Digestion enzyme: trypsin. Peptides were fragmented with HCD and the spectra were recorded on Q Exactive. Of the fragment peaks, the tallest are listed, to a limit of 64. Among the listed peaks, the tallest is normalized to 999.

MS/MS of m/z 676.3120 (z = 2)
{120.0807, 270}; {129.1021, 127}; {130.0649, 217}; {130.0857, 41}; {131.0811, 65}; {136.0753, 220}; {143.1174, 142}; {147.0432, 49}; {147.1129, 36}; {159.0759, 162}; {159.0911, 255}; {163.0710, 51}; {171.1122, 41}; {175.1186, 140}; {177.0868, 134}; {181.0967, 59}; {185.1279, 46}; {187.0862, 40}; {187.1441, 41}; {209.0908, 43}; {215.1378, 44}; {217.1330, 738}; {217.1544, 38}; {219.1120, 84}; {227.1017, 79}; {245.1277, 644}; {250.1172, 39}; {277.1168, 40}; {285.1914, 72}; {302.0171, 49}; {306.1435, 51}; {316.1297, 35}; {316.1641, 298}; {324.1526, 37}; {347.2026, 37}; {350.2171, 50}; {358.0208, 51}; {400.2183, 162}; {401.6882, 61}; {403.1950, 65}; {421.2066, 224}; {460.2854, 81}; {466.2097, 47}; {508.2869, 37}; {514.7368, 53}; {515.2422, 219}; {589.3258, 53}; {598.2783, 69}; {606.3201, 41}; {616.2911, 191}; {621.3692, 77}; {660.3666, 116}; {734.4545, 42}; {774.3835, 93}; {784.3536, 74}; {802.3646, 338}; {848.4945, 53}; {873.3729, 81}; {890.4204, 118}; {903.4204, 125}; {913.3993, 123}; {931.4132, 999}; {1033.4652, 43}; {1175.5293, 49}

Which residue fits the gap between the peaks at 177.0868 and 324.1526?
The observed gap, 147.0658, agrees with the residue mass of phenylalanine (F), 147.0684.

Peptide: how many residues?
Length: 12 residues.

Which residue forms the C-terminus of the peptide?
S = serine.

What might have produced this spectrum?
KAADETWEPFAS
Posterior probability: 99%

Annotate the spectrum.
- y2 +AS, 177.0868
- y3 +F, 324.1526
- y4 +P, 421.2066
- b5, 515.2422
- b6 +T, 616.2911
- b7 +W, 802.3646
- b7^2, 401.6882
- b8 +E, 931.4132
- b8^2, 466.2097
- b9^2 +P, 514.7368
- b10 +F, 1175.5293
- y2-H2O, 159.0759
- y3-H2O, 306.1435
- y4-H2O, 403.1950
- b6-H2O, 598.2783
- b7-H2O, 784.3536
- b8-H2O, 913.3993
- a8, 903.4204
- internal EP-H2O, 209.0908
- internal PF-CO, 217.1330
- internal FA, 219.1120
- internal EP, 227.1017
- internal PF, 245.1277
- internal WE, 316.1297
- internal PFA, 316.1641
- immonium F, 120.0807
- immonium W, 159.0911

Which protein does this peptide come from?
Transthyretin (TTR, O46375, Bos taurus), residues 55 to 66.

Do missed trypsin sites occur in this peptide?
Missed cleavages: 1; C-terminal to K1.

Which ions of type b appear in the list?
b5, b6, b7, b8, b9 and b10.